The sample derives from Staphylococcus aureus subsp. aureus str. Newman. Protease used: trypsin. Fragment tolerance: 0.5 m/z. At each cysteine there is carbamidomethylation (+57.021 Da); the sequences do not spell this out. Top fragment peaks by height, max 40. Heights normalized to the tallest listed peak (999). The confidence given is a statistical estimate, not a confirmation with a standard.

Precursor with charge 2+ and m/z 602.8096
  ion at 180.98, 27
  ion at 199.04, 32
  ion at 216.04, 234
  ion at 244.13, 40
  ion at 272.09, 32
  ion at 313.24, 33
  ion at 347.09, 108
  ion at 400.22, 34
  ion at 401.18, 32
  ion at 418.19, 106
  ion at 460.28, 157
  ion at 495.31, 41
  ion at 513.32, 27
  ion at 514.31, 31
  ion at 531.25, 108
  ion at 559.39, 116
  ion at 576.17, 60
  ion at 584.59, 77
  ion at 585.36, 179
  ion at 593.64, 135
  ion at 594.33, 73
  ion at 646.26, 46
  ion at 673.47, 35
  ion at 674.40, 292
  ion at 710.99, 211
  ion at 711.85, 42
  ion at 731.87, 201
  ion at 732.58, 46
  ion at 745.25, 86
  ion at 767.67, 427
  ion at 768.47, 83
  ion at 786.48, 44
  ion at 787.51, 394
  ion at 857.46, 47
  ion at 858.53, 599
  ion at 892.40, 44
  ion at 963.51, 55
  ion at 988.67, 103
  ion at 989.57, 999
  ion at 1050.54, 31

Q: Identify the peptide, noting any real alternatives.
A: SQMALDVFASK[Label:13C(6)15N(2)], high

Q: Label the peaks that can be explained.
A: 199.04 -> b2-NH3 | 216.04 -> b2 | 313.24 -> y3 | 347.09 -> b3 | 400.22 -> b4-H2O | 418.19 -> b4 | 460.28 -> y4 | 495.31 -> y9++ | 513.32 -> b5-H2O | 514.31 -> b5-NH3 | 531.25 -> b5 | 559.39 -> y5 | 593.64 -> precursor-H2O++ | 646.26 -> b6 | 674.40 -> y6 | 745.25 -> b7 | 787.51 -> y7 | 858.53 -> y8 | 892.40 -> b8 | 963.51 -> b9 | 989.57 -> y9 | 1050.54 -> b10